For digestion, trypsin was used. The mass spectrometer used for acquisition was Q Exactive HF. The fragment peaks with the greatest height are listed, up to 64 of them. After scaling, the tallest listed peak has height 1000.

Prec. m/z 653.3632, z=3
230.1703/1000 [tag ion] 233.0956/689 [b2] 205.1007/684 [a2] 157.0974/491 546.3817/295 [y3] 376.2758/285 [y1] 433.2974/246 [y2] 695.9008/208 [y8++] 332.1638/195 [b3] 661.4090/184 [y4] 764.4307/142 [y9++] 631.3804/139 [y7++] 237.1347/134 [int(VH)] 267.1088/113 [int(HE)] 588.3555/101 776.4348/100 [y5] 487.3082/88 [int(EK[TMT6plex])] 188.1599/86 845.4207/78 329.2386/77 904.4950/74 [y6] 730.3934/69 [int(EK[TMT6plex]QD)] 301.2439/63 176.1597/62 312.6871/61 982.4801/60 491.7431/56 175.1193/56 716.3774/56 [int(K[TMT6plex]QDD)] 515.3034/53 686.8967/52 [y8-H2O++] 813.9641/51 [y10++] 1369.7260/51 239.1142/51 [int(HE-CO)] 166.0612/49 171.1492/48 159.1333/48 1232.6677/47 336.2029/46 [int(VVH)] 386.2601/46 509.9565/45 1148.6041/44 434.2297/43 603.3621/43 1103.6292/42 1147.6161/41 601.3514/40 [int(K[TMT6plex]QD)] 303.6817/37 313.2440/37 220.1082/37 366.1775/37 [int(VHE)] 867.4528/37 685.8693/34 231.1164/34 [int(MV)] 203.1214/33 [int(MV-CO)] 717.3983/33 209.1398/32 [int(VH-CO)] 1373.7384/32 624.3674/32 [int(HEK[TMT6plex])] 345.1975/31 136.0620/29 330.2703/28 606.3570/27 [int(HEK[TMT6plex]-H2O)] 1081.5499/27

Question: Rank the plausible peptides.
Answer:
1. TMVVHEK[TMT6plex]QDDLGK[TMT6plex] 99%